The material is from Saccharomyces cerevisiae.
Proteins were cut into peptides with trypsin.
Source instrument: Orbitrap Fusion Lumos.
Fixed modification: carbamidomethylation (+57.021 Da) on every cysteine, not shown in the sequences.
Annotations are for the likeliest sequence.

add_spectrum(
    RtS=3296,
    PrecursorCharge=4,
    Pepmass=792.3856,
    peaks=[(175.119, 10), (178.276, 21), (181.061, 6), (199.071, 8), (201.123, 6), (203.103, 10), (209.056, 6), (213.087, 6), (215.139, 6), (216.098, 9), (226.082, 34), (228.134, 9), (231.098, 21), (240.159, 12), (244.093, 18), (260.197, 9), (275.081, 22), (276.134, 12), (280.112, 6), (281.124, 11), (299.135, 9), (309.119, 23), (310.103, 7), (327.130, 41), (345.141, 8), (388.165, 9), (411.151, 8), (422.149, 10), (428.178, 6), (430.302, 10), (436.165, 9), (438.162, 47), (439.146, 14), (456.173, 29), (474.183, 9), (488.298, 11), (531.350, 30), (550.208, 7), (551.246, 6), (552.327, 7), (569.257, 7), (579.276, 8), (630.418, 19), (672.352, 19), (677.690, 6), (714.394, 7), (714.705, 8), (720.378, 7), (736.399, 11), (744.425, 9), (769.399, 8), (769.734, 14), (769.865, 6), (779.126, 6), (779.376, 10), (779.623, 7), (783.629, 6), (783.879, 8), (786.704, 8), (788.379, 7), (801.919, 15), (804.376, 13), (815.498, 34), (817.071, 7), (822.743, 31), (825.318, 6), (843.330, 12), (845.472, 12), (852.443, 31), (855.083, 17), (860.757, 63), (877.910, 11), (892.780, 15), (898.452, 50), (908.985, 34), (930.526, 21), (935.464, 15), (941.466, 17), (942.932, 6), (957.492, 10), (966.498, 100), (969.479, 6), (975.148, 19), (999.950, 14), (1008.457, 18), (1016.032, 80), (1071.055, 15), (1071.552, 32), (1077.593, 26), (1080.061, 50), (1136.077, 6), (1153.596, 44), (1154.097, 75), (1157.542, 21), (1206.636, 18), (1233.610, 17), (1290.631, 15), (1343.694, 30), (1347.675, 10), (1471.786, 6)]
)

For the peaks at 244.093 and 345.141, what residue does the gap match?
Gap of 101.048 observed, consistent with residue mass 101.048 for threonine (T).

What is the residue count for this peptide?
26 residues long.

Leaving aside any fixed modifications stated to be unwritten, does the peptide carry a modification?
Yes, the following: acetylation on K24.

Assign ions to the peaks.
260.197 y2, 430.302 y3, 531.350 y4, 630.418 y5, 815.498 y7, 930.526 y8, 1077.593 y9, 1206.636 y10, 1343.694 y11, 672.352 y11(2+), 1471.786 y12, 736.399 y12(2+), 801.919 y13(2+), 852.443 y14(2+), 908.985 y15(2+), 966.498 y16(2+), 1016.032 y17(2+), 677.690 y17(3+), 1080.061 y18(2+), 720.378 y18(3+), 1153.596 y19(2+), 769.399 y19(3+), 1233.610 y20(2+), 822.743 y20(3+), 1290.631 y21(2+), 860.757 y21(3+), 898.452 y22(3+), 941.466 y23(3+), 975.148 y24(3+), 244.093 b2, 345.141 b3, 474.183 b4, 957.492 y16-H2O(2+), 1071.055 y18-H2O(2+), 1071.552 y18-NH3(2+), 226.082 b2-H2O, 327.130 b3-H2O, 456.173 b4-H2O, 569.257 b5-H2O, 843.330 b7-H2O, 216.098 a2, 201.123 internal VT, 203.103 internal TE-CO, 213.087 internal TE-H2O, 215.139 internal LT, 228.134 internal LN, 231.098 internal TE, 275.081 internal NC, 276.134 internal FQ, 388.165 internal LNC, 422.149 internal NCF, 436.165 internal CFQ, 550.208 internal NCFQ, 769.734 y19(3+) isotope, 1154.097 y19(2+) isotope

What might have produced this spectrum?
ENTELNCFQVDLTMKHEFDGQVTK(ac)LK - fairly high

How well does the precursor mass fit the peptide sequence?
The calculated m/z comes out at 792.3850, for an error of +0.7 ppm.

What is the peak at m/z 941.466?
m/z 941.466 is assigned as y23(3+), that is, the last 23 residues (ELNCFQVDLTMKHEFDGQVTKLK), charge 3+.